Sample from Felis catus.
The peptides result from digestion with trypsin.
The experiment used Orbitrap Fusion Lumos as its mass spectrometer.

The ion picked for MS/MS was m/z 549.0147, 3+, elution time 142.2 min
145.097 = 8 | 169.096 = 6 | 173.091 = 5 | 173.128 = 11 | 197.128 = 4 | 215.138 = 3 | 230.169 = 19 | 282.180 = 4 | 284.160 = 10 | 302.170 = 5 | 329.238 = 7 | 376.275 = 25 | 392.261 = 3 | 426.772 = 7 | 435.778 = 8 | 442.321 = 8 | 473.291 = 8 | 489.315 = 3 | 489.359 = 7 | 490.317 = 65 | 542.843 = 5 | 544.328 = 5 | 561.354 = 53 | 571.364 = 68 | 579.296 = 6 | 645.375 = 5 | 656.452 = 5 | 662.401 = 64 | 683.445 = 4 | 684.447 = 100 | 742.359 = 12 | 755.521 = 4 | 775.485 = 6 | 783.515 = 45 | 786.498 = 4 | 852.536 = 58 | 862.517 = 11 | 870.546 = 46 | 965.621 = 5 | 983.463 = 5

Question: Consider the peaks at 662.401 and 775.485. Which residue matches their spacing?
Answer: The peaks are 113.084 apart, matching leucine or isoleucine (L/I) with residue mass 113.084.

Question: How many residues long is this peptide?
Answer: It has 11 residues.

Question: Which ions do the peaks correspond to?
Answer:
376.275  y1 +K(tmt)
490.317  y2 +N
561.354  y3 +A
662.401  y4 +T
775.485  y5 +I
862.517  y6 +S
329.238  b1 +(tmt)-V
442.321  b2 +L
571.364  b3 +E
684.447  b4 +L
783.515  b5 +V
870.546  b6 +S
473.291  y2-NH3
544.328  y3-NH3
645.375  y4-NH3
852.536  b6-H2O
965.621  b7-H2O
656.452  a4
755.521  a5
145.097  int TA-CO
173.091  int TA
197.128  int IT-H2O
215.138  int IT
284.160  int SIT-H2O
302.170  int SIT
230.169  intact tag

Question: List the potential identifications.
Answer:
1. (tmt)-VLELVSITANK(tmt) | very strong, 99%

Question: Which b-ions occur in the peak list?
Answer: b1, b2, b3, b4, b5 and b6.

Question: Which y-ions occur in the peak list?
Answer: y1, y2, y3, y4, y5 and y6.

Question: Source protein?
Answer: Serine hydroxymethyltransferase (SHMT2, A0ABI7YGU1), residues 727 to 737.

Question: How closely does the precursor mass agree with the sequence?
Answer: Computed m/z 549.0149, giving -0.3 ppm error.